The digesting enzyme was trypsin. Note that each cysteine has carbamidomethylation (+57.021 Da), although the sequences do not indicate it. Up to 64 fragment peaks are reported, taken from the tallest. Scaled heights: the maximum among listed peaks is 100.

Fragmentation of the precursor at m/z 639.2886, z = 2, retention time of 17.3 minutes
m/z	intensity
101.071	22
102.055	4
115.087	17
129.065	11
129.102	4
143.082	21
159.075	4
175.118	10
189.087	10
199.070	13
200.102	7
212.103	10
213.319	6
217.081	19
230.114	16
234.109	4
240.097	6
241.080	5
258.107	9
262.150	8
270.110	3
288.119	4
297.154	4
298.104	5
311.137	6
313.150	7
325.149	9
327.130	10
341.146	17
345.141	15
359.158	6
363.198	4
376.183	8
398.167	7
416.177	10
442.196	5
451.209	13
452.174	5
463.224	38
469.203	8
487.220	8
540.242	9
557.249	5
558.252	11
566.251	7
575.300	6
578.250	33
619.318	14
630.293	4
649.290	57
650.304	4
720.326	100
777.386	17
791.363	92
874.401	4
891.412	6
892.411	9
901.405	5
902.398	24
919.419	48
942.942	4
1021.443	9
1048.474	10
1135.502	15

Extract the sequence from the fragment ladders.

Taking the precursor at m/z 639.2886 with its charge of 2+, we get a neutral mass of 1276.563 Da.

The y ladder begins at 19.018 (water plus a proton) and is read from the C-terminus:
y1 175.118: +156.100 = R
y2 262.150: +87.032 = S
y4 463.224: +201.074 = a gap that fits N + S (order open)
y5 578.250: +115.026 = possibly D
y6 649.290: +71.040 = A
y7 720.326: +71.036 = A
y8 791.363: +71.037 = A
y9 919.419: +128.056 = Q
y10 1048.474: +129.055 = E
y11 1135.502: +87.028 = S
Remainder from the last y ion to MH+: 142.07 = possibly A + A

b ladder, starting at 1.007 for a proton, read from the N-terminus:
b2 143.082: +142.075 = possibly A + A
b3 230.114: +87.032 = S
b4 359.158: +129.044 = E
b5 487.220: +128.062 = Q
b6 558.252: +71.032 = A
b 902.398: +344.146 = an unread stretch
Gap between the last b ion and the whole peptide (MH+, less water): 357.16 = an unread stretch

b 902.398 plus y 463.224 differs from the neutral mass plus two protons by 87.04 = S
b 902.398 plus y 262.150 differs from the neutral mass plus two protons by 114.03 = N

Putting the steps together: {142.075}SEQAAA{115.026}SNSR. This is not a full sequence.

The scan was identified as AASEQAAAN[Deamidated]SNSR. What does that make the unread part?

142.075 Da is AA, whose residues add up to 142.074.
115.026 Da is N[Deamidated], whose residues add up to 115.027.
The whole peptide comes to 1276.564 Da, against 1276.563 measured.

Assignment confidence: probable, 90%
Lower-ranked matches: AASEQAAANSN[Deamidated]SR, outside chance, 10%
Fragment annotation under the best match: 101.071: imm. Q; 102.055: imm. E; 115.087: a2; 143.082: b2; 159.075: internal AS; 175.118: y1; 189.087: internal SE-CO; 199.070: internal SE-H2O; 200.102: internal QA; 212.103: b3-H2O; 217.081: internal SE; 230.114: b3; 240.097: internal EQ-H2O; 258.107: internal EQ; 262.150: y2; 270.110: internal ASE-H2O; 288.119: internal ASE; 325.149: y6++; 327.130: internal SEQ-H2O; 341.146: b4-H2O; 345.141: internal SEQ; 359.158: b4; 416.177: internal ASEQ; 451.209: y9-H2O++; 463.224: y4; 469.203: b5-H2O; 487.220: b5; 540.242: b6-H2O; 558.252: b6; 578.250: y5; 630.293: prec-H2O++; 649.290: y6; 720.326: y7; 791.363: y8; 901.405: y9-H2O; 902.398: b10; 919.419: y9; 1048.474: y10; 1135.502: y11